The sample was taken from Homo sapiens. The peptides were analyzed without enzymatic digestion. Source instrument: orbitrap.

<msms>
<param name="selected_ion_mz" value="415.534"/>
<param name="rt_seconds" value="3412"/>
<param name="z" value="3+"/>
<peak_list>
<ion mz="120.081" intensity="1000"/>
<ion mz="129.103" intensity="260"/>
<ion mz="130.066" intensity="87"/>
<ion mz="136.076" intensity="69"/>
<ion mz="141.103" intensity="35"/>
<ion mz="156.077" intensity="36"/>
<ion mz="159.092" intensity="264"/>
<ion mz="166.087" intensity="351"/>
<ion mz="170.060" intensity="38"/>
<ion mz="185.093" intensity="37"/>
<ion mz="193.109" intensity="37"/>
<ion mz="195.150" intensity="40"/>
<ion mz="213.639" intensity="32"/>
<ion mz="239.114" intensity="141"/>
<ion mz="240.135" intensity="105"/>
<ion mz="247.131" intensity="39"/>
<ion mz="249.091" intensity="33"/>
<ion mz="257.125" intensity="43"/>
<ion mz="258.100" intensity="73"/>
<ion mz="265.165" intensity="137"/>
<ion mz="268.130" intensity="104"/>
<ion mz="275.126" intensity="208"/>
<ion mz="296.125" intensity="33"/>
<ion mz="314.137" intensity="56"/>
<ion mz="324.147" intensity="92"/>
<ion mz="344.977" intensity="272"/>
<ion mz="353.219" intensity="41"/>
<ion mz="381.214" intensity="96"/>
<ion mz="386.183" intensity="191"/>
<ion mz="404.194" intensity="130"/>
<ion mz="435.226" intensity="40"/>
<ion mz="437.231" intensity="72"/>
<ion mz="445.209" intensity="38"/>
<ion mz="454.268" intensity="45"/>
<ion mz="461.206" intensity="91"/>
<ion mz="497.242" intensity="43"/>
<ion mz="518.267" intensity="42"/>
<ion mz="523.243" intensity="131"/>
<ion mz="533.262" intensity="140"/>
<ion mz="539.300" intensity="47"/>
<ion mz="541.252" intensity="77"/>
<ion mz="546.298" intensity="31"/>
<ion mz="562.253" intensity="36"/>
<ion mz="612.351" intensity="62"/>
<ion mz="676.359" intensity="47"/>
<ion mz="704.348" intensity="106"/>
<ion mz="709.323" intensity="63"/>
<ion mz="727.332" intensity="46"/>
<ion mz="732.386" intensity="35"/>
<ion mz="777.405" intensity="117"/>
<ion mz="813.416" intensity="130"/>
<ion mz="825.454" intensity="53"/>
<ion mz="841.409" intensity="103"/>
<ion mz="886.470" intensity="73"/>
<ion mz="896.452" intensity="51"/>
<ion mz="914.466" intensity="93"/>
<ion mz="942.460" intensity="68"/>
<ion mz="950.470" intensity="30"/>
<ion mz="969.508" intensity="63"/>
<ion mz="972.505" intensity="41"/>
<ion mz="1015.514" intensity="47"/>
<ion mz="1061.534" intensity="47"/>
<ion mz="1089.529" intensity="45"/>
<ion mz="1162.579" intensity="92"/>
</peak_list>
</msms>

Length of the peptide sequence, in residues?
Peptide length = 9 residues.

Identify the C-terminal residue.
It is phenylalanine (F).

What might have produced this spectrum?
M[+15.9949]EKIWHHTF (firm)

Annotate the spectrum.
120.081: imm. F; 159.092: imm. W; 166.087: y1; 239.114: internal HT; 247.131: internal HH-CO; 249.091: a2; 275.126: internal HH; 324.147: internal WH; 386.183: y3-H2O; 404.194: y3; 437.231: internal IWH; 454.268: b4-CH4SO; 461.206: internal WHH; 518.267: b4; 523.243: y4-H2O; 541.252: y4; 562.253: internal WHHT; 704.348: b5; 709.323: y5-H2O; 727.332: y5; 777.405: b6-CH4SO; 813.416: a6; 841.409: b6; 914.466: b7-CH4SO; 1015.514: b8-CH4SO

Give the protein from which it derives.
Actin, cytoplasmic 2 (ACTG1, P63261), residues 82 to 90 (other genes whose proteins hold it: 8).

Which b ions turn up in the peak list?
b4, b5 and b6.